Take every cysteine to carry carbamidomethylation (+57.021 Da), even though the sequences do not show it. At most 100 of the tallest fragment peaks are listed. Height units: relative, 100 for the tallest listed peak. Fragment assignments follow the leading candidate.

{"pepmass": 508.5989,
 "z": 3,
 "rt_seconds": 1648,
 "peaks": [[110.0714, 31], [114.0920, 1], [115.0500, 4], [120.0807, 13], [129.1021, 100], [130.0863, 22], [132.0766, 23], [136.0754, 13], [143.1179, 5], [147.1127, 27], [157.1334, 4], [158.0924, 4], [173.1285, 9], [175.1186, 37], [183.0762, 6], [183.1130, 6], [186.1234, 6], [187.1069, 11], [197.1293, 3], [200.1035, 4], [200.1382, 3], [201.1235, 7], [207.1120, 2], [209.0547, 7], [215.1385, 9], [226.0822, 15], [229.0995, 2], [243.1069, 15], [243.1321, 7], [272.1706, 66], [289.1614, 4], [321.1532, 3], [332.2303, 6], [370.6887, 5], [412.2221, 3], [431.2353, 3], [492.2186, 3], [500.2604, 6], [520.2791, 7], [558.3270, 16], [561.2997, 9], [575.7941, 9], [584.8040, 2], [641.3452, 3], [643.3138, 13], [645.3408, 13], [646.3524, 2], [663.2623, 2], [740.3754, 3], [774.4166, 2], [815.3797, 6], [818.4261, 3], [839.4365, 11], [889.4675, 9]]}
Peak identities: y1 +K (147.1127) | y3 +GK (332.2303) | y5 +PE (558.3270) | y8 +GHS (839.4365) | y10^2 +SI (520.2791) | y11^2 +E (584.8040) | y12^2 +L (641.3452) | b2 +NQ (243.1069) | y1-H2O (129.1021) | y1-NH3 (130.0863) | y11-H2O^2 (575.7941) | b2-NH3 (226.0822) | int(PEGK) (412.2221) | H immonium (110.0714)
Suggested sequence: NQLESIGHSPEGKK
Match confidence: confident
Also possible: none close
Modifications: none
Elemental formula: C64H106N20O23
Precursor mass error: +0.6 ppm
Matched intensity: 44%
Cleavages seen: 7 of 13
Precursor neutral mass: 1522.775 Da
Order taken from the database: N1-Q2, S5-I6, G7-S9, P10-E11, G12-K13

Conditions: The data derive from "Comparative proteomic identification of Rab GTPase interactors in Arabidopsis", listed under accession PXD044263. organism=Arabidopsis thaliana. Digestion enzyme: trypsin. The mass spectrometer was Q Exactive.